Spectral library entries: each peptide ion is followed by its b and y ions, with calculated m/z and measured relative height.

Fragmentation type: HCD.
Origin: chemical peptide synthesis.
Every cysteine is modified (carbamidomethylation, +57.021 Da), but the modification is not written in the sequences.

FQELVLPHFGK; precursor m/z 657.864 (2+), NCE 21
147.113 / 20 y1
204.134 / 100 y2
276.134 / 829 b2
351.203 / 90 y3
405.177 / 390 b3
488.262 / 60 y4
518.261 / 300 b4
520.300 / 50 y9++
584.330 / 170 y10++
585.314 / 809 y5
617.329 / 360 b5
698.398 / 699 y6
730.413 / 280 b6
797.467 / 529 y7
910.551 / 390 y8
964.525 / 110 b8
1039.594 / 999 y9
1111.594 / 110 b9
1168.615 / 10 b10

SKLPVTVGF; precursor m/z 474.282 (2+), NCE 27
166.086 / 999 y1
216.134 / 230 b2
223.108 / 819 y2
313.697 / 40 b6++
322.176 / 90 y3
329.218 / 140 b3
423.224 / 60 y4
522.292 / 70 y5
525.340 / 130 b5
619.345 / 190 y6
626.387 / 250 b6
725.456 / 410 b7
732.429 / 160 y7
782.477 / 140 b8

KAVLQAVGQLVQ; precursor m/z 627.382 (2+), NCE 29
147.076 / 999 y1
246.145 / 380 y2
299.208 / 40 b3
355.732 / 30 b7++
359.229 / 30 y3
384.242 / 20 b8++
412.292 / 50 b4
448.272 / 160 b9++
504.814 / 210 b10++
540.350 / 80 b5
544.309 / 20 y5
554.348 / 20 b11++
611.388 / 70 b6
643.377 / 10 y6
710.456 / 180 b7
714.414 / 20 y7
767.477 / 40 b8
895.536 / 310 b9
1008.620 / 420 b10
1107.688 / 320 b11

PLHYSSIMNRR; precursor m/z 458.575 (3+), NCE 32
175.119 / 200 y1
211.144 / 60 b2
345.197 / 30 y5++
348.203 / 60 b3
388.713 / 30 y6++
432.229 / 260 y7++
445.263 / 20 y3
513.761 / 959 y8++
576.303 / 20 y4
582.291 / 999 y9++
638.833 / 340 y10++
689.388 / 50 y5
776.420 / 10 y6
863.452 / 40 y7
1026.515 / 20 y8

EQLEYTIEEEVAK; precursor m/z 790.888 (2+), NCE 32
147.113 / 107 y1
218.150 / 226 y2
258.108 / 999 b2
317.218 / 226 y3
371.193 / 202 b3
446.261 / 262 y4
500.235 / 83 b4
575.304 / 309 y5
663.298 / 24 b5
704.346 / 523 y6
764.346 / 12 b6
817.430 / 416 y7
918.478 / 773 y8
1081.541 / 738 y9
1210.584 / 428 y10
1323.668 / 357 y11